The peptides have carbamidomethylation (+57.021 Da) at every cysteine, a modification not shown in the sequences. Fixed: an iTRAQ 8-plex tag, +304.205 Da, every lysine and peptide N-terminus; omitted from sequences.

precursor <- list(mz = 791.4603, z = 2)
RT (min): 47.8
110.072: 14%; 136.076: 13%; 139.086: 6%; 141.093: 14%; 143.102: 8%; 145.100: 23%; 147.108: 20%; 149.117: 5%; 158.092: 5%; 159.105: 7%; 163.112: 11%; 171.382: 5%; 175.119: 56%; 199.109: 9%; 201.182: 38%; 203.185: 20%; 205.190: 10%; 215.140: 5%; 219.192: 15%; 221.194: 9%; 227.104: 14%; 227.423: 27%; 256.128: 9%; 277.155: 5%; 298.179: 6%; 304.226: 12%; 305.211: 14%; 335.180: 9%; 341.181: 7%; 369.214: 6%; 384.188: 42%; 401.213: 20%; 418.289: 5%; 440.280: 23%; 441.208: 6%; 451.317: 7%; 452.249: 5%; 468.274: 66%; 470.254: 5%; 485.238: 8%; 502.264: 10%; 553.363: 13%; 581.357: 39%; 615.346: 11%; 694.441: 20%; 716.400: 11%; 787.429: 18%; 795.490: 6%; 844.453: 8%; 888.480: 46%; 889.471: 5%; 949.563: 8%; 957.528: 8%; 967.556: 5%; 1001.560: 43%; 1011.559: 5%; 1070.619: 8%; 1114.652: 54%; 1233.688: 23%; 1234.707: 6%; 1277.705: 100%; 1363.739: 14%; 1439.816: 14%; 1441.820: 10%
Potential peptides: {"YLITATLTPER": "high, 99%"}
Formula: C65[13C]7H120N17[15N]O21
Mass error: -1.3 ppm
Backbone bonds with an ion: 9 of 10
Measured neutral mass: 1580.906 Da
Ion assignments: 136.076 immonium Y | 158.092 y1-NH3 | 175.119 y1 | 199.109 TP internal | 215.140 IT internal | 227.104 PE internal | 305.211 tag ion | 384.188 y3-NH3 | 401.213 y3 | 440.280 a1 | 468.274 b1 | 485.238 y4-NH3 | 502.264 y4 | 553.363 a2 | 581.357 b2 | 615.346 y5 | 694.441 b3 | 716.400 y6 | 787.429 y7 | 795.490 b4 | 888.480 y8 | 949.563 b6-H2O | 1001.560 y9 | 1114.652 y10

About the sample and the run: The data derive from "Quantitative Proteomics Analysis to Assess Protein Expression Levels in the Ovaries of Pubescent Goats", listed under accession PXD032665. The sample was prepared from Capra hircus. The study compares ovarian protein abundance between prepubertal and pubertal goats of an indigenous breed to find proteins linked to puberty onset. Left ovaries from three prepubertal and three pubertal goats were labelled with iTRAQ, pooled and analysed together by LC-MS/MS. Sample conditions: strain: Anhui white goat; material: ovary; itraq mix: prepubertal and pubertal ovaries. The digesting enzyme was trypsin. Data acquired on Q Exactive HF.